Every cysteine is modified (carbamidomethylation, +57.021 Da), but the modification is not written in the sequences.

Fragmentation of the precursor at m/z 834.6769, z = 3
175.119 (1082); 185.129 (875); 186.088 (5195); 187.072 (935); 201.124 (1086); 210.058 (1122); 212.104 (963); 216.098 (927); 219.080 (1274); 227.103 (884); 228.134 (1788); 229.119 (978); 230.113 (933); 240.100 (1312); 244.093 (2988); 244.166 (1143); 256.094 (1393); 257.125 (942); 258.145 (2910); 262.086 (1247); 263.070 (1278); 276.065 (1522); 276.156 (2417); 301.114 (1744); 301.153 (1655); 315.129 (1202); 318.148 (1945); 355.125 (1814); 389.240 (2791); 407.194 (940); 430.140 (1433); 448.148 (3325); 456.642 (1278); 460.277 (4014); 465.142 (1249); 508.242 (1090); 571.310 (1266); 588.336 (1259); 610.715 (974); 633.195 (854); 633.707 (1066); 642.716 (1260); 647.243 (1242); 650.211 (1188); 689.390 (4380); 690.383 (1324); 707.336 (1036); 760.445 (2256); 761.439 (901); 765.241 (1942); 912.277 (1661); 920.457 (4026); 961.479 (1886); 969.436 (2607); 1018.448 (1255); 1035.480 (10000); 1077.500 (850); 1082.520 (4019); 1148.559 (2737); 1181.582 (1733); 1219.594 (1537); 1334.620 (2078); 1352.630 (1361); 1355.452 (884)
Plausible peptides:
1. NADM[Oxidation]SDDM[Oxidation]QQDAIDCATQALEK (confidence 99%)
Mods: oxidation on M4 and oxidation on M8; Theoretical neutral mass: 2500.9992 Da; Mass error: +3.8 ppm; Intensity explained: 63%; Backbone bonds with an ion: 16 of 21; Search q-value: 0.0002; Species: Caenorhabditis elegans; Precursor neutral mass: 2501.009 Da; Order not shown by the fragments: N1-A2, S5-D6, C15-A16, E21-K22
Identified fragments:
175.119 (1082) = ?; 185.129 (875) = AI internal; 186.088 (5195) = b2; 187.072 (935) = AD internal; 201.124 (1086) = ID-CO internal; 210.058 (1122) = ?; 212.104 (963) = TQ-H2O internal; 216.098 (927) = QD-CO internal; 219.080 (1274) = ?; 227.103 (884) = ?; 228.134 (1788) = ?; 229.119 (978) = ID internal; 230.113 (933) = TQ internal; 240.100 (1312) = ?; 244.093 (2988) = QD internal; 244.166 (1143) = ?; 256.094 (1393) = ?; 257.125 (942) = QQ internal; 258.145 (2910) = y2-H2O; 262.086 (1247) = ?; 263.070 (1278) = DM[Oxidation] internal; 276.065 (1522) = DC internal; 276.156 (2417) = y2; 301.114 (1744) = b3; 301.153 (1655) = ATQ internal; 315.129 (1202) = QDA internal; 318.148 (1945) = ?; 355.125 (1814) = ?; 389.240 (2791) = y3; 407.194 (940) = ?; 430.140 (1433) = b4-H2O; 448.148 (3325) = b4; 456.642 (1278) = ?; 460.277 (4014) = y4; 465.142 (1249) = ?; 508.242 (1090) = ?; 571.310 (1266) = y5-NH3; 588.336 (1259) = y5; 610.715 (974) = ?; 633.195 (854) = ?; 633.707 (1066) = ?; 642.716 (1260) = ?; 647.243 (1242) = ?; 650.211 (1188) = b6; 689.390 (4380) = y6; 690.383 (1324) = ?; 707.336 (1036) = ?; 760.445 (2256) = ?; 761.439 (901) = ?; 765.241 (1942) = b7; 912.277 (1661) = b8; 920.457 (4026) = y8; 961.479 (1886) = ?; 969.436 (2607) = ?; 1018.448 (1255) = y9-NH3; 1035.480 (10000) = y9; 1077.500 (850) = ?; 1082.520 (4019) = ?; 1148.559 (2737) = y10; 1181.582 (1733) = ?; 1219.594 (1537) = y11; 1334.620 (2078) = y12; 1352.630 (1361) = ?; 1355.452 (884) = ?

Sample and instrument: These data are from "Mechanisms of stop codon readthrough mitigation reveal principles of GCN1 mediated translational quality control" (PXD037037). Species listed for the study: Caenorhabditis elegans and Homo sapiens. Protease: trypsin. The peptide ions were fragmented by HCD; the mass spectrometer was Q Exactive HF.